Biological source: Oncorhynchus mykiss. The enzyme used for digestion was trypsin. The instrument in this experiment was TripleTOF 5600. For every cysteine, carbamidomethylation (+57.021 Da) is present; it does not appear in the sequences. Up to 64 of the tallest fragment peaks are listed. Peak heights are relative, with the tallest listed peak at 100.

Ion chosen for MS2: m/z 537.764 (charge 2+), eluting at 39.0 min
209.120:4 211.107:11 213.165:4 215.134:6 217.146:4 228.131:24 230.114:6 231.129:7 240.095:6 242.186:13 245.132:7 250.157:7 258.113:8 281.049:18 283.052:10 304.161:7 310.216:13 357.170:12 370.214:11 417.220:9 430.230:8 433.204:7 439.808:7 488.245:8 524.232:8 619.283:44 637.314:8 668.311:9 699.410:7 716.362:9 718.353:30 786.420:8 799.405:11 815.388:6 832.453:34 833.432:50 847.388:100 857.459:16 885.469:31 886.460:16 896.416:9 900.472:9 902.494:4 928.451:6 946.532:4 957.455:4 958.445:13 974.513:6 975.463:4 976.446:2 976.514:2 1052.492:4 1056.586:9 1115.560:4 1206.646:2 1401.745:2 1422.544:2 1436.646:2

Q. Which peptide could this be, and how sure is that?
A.
1) VQEVWEER [0.99]

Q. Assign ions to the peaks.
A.
mz,ion
211.107,b2-NH3
228.131,b2
304.161,y2
357.170,b3
433.204,y3
619.283,y4
718.353,y5
847.388,y6
957.455,y7-H2O
958.445,y7-NH3
975.463,y7

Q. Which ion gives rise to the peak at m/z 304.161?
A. The ion y2 gives the peak at m/z 304.161; it corresponds to the last 2 residues (ER), charge 1+.

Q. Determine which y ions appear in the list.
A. y2, y3, y4, y5, y6 and y7.